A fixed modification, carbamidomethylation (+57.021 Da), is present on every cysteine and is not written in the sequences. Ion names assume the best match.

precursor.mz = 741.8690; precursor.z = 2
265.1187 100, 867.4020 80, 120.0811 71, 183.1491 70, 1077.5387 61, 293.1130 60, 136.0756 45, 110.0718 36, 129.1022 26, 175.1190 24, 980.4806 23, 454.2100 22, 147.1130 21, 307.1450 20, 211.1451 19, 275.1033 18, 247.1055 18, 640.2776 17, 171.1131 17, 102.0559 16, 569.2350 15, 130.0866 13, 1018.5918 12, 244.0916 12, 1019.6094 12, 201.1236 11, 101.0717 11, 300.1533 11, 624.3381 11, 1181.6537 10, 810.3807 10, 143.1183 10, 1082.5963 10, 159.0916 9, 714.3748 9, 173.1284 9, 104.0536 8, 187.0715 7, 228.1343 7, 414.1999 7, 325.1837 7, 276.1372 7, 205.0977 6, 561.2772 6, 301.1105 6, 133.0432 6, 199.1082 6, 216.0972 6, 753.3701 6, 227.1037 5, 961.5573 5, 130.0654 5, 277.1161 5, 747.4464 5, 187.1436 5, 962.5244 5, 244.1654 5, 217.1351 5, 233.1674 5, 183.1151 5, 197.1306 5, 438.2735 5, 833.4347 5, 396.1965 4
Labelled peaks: 147.1130 (y1 +K); 307.1450 (y2 +C); 454.2100 (y3 +F); 569.2350 (y4 +D); 640.2776 (y5 +A); 753.3701 (y6 +L); 810.3807 (y7 +G); 867.4020 (y8 +G); 980.4806 (y9 +I); 1077.5387 (y10 +P); 293.1130 (b2 +EY); 129.1022 (y1-H2O); 130.0866 (y1-NH3); 275.1033 (b2-H2O); 102.0559 (a1); 265.1187 (a2); 143.1183 (int IG-CO); 171.1131 (int IG); 183.1491 (int LP-CO); 187.0715 (int AD); 211.1451 (int LP); 228.1343 (int IGG); 300.1533 (int LAD); 438.2735 (int PIGGL); 120.0811 (Imm-F); 133.0432 (Imm-C(cam)); 136.0756 (Imm-Y)
Top hit: EYLPIGGLADFCK
Confidence in the match: confident
Modified residues: only the fixed ones; Formula: C68H103N15O20S; Mass error: +0.7 ppm; Backbone bonds with an ion: 11 of 12; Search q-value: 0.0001; Observed mass: 1481.723 Da; Order not shown by the fragments: E1-Y2

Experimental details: The sample was sourced from Rattus norvegicus. Sample conditions: material: primary hippocampal neurons, immunoprecipitate; time: 10 days in vitro. Proteins were cut into peptides with trypsin. Spectra from Q Exactive HF-X. Fragment peaks have been charge-reduced to 1+ wherever their charge could be determined.